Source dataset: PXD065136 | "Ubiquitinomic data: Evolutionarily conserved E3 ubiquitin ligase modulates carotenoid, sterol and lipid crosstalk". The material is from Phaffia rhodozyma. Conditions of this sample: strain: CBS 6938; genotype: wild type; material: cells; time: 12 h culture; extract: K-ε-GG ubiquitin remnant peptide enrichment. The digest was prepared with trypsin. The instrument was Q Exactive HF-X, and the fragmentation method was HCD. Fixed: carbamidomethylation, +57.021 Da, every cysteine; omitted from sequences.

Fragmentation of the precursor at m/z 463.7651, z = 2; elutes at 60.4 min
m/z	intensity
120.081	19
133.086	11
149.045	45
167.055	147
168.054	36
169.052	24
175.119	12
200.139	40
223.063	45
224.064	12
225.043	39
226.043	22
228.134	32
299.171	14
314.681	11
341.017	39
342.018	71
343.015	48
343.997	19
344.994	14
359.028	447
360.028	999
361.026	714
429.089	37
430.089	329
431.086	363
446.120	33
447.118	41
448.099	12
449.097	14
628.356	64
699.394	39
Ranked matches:
* NLAPVWAR | 90%
Modifications: none
Formula: C43H67N13O10
Theoretical neutral mass: 925.5134 Da
Mass error: +2.4 ppm
Bond coverage: 3 of 7
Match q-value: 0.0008
Protein: Mitochondrial/chloroplast ribosomal protein S9 (A0A0F7SLX7)
Organism: Phaffia rhodozyma
Measured neutral mass: 925.516 Da
Stretches of unproven order: N1-L2, P4-A7
Matched peaks: 175.119 (y1) | 628.356 (y5) | 314.681 (y5²⁺) | 699.394 (y6) | 228.134 (b2) | 299.171 (b3) | 200.139 (a2)